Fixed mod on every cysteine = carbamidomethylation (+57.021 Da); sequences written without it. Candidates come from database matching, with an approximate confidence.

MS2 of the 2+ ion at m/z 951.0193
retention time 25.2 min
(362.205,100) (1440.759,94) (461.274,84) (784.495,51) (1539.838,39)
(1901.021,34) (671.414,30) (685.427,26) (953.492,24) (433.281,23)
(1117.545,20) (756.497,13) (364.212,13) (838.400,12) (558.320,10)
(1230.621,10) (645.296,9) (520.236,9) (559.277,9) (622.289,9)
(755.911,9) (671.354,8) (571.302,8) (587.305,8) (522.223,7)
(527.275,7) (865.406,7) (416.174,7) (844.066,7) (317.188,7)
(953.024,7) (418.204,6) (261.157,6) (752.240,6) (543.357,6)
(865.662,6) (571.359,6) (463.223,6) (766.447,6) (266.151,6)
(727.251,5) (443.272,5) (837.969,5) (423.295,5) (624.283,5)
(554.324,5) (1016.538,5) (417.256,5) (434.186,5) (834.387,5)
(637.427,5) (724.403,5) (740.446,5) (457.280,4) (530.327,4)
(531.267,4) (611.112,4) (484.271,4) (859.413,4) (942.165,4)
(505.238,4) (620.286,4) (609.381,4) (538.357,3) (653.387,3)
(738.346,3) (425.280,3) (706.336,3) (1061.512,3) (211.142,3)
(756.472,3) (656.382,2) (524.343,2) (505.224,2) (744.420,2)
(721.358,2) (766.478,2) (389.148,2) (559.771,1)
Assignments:
505.238  y4
834.387  y7
1117.545  y10
559.277  y10²⁺
1230.621  y11
1440.759  y13
1539.838  y14
362.205  b3
461.274  b4
558.320  b5
671.414  b6
784.495  b7
443.272  b4-H2O
766.478  b7-H2O
433.281  a4
756.497  a7
1901.021  prec
211.142  int PL
261.157  int LF
423.295  int VPLI
457.280  int LFVP
Match: TLFVPLIPSVTVENTDR (0.90)
Formula: C86H141N21O27 | Calculated mass: 1900.0306 Da | Share of listed intensity explained: 61% | Bond coverage: 7 of 16 | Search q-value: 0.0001 | Protein: Protein FMP27, mitochondrial (FMP27, Q06179)

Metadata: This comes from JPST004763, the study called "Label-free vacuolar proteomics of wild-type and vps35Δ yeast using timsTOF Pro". The sample was taken from Saccharomyces cerevisiae. Vacuoles were isolated from wild-type and vps35 deletion Saccharomyces cerevisiae grown to stationary phase and analysed by label-free proteomics. The aim was to identify retromer cargoes that accumulate in vacuoles when the retromer subunit Vps35 is missing. Conditions of this sample: strain: BY4741; material: isolated vacuoles; genotype: vps35 deletion; time: stationary phase. Enzyme: trypsin. MS/MS acquired on timsTOF Pro.